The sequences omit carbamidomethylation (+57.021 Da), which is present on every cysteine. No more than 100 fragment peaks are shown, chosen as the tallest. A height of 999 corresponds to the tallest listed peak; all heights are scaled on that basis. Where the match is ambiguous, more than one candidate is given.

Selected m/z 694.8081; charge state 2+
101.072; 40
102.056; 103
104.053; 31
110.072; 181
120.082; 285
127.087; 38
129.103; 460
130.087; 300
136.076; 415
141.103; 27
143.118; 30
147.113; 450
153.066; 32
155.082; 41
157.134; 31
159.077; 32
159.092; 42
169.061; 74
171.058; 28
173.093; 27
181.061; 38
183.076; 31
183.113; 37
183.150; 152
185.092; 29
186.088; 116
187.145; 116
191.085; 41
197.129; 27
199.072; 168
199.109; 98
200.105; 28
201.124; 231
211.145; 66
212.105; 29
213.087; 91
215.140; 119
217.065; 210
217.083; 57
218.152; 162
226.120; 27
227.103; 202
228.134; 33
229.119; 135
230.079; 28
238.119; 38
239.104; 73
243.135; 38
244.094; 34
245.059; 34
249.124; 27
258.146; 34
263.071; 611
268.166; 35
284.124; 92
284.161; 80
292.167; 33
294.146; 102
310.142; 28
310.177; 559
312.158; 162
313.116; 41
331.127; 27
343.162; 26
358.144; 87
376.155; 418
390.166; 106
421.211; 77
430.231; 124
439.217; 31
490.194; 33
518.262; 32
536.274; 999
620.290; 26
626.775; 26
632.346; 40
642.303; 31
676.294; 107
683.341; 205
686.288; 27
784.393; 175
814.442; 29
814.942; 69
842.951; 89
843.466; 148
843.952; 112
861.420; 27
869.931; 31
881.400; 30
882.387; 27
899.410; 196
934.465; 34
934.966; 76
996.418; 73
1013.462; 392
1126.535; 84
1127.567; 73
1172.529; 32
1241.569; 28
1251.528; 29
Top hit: M[Oxidation]DLNDTFPEYK
Estimated probability: 0.99
Mods: oxidation on M1; Elemental formula: C61H89N13O22S; Precursor error: +3.6 ppm; Matched intensity: 67%; Bond coverage: 10 of 10; From protein: Guanine deaminase (GDA, Q9Y2T3); Protein positions: 171-181; Protein's organism: Homo sapiens; Residues the ladder does not order: none
Annotated peaks:
| m/z | ion |
|---|---|
| 102.056 | Imm-E |
| 104.053 | Imm-M |
| 120.082 | Imm-F |
| 129.103 | y1-H2O |
| 130.087 | y1-NH3 |
| 136.076 | Imm-Y |
| 147.113 | y1 |
| 199.072 | b2-CH4SO |
| 199.109 | internal PE-CO |
| 201.124 | internal DL-CO |
| 217.083 | internal DT |
| 227.103 | internal PE |
| 228.134 | internal LN |
| 229.119 | internal DL |
| 230.079 | internal ND |
| 245.059 | b2-H2O |
| 249.124 | internal TF |
| 263.071 | b2 |
| 292.167 | y2-H2O |
| 310.177 | y2 |
| 312.158 | b3-CH4SO |
| 313.116 | internal NDT-H2O |
| 331.127 | internal NDT |
| 343.162 | internal DLN |
| 358.144 | b3-H2O |
| 376.155 | b3 |
| 390.166 | internal PEY |
| 421.211 | y3-H2O |
| 439.217 | y3 |
| 490.194 | b4 |
| 518.262 | y4-H2O |
| 536.274 | y4 |
| 683.341 | y5 |
| 686.288 | precursor-NH3 2+ |
| 784.393 | y6 |
| 881.400 | y7-H2O |
| 882.387 | y7-NH3 |
| 899.410 | y7 |
| 1013.462 | y8 |
| 1126.535 | y9 |
| 1241.569 | y10 |

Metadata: Taxonomy: Homo sapiens. Sample details: method: Q Exactive, LC-MS/MS. Tandem mass spectra were obtained by HCD.